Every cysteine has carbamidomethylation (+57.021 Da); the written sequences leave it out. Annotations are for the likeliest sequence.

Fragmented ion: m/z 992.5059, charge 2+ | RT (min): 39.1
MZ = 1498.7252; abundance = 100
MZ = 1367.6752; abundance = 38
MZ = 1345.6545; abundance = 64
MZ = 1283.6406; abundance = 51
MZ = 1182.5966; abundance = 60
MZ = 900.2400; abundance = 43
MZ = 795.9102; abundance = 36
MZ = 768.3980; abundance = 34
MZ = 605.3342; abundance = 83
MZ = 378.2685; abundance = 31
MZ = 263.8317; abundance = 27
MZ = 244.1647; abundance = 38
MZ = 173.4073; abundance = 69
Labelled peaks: 244.1647 is y2 +PK | 605.3342 is y5 +PYT | 768.3980 is y6 +Y | 1182.5966 is y9 +WVQ(+0.98) | 1283.6406 is y10 +T | 1498.7252 is y13 +SGA
Ranking:
1) GLTTLSGATWVQ(+0.98)YPYTPK, highly likely
Formula: C93H138N20O28
Calculated mass: 1982.9989 Da
Error: -0.9 ppm
Neutral mass: 1982.997 Da

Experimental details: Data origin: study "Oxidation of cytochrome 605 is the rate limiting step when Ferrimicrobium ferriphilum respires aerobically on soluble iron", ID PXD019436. Biological source: Ferrimicrobium acidiphilum DSM 19497. Experimental condition: strain: DSM 19497; material: cells. The protein sample was treated with trypsin for digestion. Instrument: Orbitrap Fusion, HCD.